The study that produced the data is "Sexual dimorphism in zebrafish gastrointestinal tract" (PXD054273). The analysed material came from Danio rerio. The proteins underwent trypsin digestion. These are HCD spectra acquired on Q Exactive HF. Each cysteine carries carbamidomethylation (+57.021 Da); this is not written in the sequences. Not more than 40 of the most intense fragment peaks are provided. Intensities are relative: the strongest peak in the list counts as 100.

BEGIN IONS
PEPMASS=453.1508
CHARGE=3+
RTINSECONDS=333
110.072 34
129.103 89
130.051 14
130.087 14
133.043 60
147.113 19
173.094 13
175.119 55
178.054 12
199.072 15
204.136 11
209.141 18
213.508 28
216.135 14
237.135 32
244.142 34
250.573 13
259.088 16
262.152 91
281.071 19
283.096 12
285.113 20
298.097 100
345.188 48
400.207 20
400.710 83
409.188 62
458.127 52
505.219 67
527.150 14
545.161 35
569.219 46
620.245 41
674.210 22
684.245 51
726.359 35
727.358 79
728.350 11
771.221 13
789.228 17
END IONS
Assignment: CHCSEDCM[Oxidation]SR - near certain
Modifications: oxidation on M8 | Explained intensity: 60% | Bond coverage: 8 of 9 | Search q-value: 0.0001 | Organism: Danio rerio | Residues whose order the peaks leave open: C1-H2
Annotated peaks:
b2: 298.097
y2: 262.152
y4-CH4SO: 505.219
y3: 409.188
a1: 133.043
y1: 175.119
b3: 458.127
y5: 684.245
y3-CH4SO: 345.188
y4: 569.219
y5-CH4SO: 620.245
b4: 545.161
imm(H): 110.072
y2-H2O: 244.142
b5: 674.210
y4 2+: 285.113
b6: 789.228
b4-H2O: 527.150
b6-H2O: 771.221